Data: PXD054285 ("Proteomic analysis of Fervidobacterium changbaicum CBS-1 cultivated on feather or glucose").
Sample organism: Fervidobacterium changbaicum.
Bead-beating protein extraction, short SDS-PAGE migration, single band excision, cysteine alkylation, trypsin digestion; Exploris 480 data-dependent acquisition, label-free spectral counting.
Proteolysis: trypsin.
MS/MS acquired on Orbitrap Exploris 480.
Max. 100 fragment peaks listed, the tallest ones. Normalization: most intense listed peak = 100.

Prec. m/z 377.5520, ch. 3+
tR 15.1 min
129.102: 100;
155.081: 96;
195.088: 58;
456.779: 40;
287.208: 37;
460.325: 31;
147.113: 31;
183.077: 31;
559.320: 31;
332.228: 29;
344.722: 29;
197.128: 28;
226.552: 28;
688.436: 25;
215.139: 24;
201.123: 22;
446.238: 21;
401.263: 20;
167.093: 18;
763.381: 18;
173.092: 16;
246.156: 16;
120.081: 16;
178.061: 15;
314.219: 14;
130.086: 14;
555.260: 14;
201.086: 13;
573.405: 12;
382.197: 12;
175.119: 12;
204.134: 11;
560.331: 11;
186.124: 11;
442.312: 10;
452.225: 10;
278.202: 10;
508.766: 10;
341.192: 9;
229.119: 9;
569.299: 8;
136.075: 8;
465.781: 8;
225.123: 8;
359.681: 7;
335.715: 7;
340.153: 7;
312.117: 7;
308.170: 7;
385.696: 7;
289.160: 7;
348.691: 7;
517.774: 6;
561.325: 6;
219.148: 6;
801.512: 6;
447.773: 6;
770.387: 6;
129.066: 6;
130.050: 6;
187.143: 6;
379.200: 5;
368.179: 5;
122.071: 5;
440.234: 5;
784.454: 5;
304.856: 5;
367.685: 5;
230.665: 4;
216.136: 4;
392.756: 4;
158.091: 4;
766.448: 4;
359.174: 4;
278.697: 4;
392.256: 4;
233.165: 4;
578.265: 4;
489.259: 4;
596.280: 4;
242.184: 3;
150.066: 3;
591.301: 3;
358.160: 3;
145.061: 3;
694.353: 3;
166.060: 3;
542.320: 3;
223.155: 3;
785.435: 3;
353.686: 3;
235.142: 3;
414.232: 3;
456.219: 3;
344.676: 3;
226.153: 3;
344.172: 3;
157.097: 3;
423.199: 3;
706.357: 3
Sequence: EAEIDIKGKK
Reliability: confident, 99%
Chemical formula: C49H87N13O17
Calculated mass: 1129.6343 Da
Precursor mass error: -0.1 ppm
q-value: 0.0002
Species: Fervidobacterium changbaicum
Measured neutral mass: 1129.634 Da
Annotated peaks: 147.11 y1+, 332.23 y3+, 460.33 y4+, 230.67 y4++, 573.41 y5+, 287.21 y5++, 688.44 y6+, 344.72 y6++, 801.51 y7+, 401.26 y7++, 465.78 y8++, 201.09 b2+, 129.10 y1-H2O+, 130.09 y1-NH3+, 314.22 y3-H2O+, 442.31 y4-H2O+, 278.70 y5-NH3++, 335.72 y6-H2O++, 392.26 y7-H2O++, 392.76 y7-NH3++, 456.78 y8-H2O++, 183.08 b2-H2O+, 312.12 b3-H2O+, 173.09 a2+, 340.15 int(EID-H2O), 358.16 int(EID), 414.23 int(DIKG)